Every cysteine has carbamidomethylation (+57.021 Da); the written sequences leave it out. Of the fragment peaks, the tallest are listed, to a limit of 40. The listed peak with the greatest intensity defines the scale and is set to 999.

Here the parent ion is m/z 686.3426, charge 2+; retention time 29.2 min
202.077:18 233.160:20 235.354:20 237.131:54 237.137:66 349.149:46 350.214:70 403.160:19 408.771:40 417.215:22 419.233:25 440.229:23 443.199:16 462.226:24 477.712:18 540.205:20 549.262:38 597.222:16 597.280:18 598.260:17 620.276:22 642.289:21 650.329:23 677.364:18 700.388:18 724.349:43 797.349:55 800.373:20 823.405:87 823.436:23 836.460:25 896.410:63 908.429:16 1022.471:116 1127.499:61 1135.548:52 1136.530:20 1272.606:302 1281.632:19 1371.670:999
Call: VHLDCVVMGDVK
P(correct): 65%
Alternatives: other, 35%
Peak labels:
202.077 18 ?
233.160 20 ?
235.354 20 ?
237.131 54 ?
237.137 66 b2
349.149 46 ?
350.214 70 b3
403.160 19 ?
408.771 40 ?
417.215 22 ?
419.233 25 ?
440.229 23 ?
443.199 16 ?
462.226 24 ?
477.712 18 ?
540.205 20 ?
549.262 38 y5
597.222 16 ?
597.280 18 ?
598.260 17 ?
620.276 22 ?
642.289 21 ?
650.329 23 ?
677.364 18 ?
700.388 18 ?
724.349 43 b6
797.349 55 ?
800.373 20 ?
823.405 87 b7
823.436 23 ?
836.460 25 ?
896.410 63 ?
908.429 16 ?
1022.471 116 y9
1127.499 61 ?
1135.548 52 y10
1136.530 20 ?
1272.606 302 y11
1281.632 19 ?
1371.670 999 prec

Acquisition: The analysed material came from Caulobacter vibrioides NA1000. Sample details: strain: NA1000; medium: PYE. Enzyme used for proteolysis: trypsin. The peptides were measured on timsTOF Pro.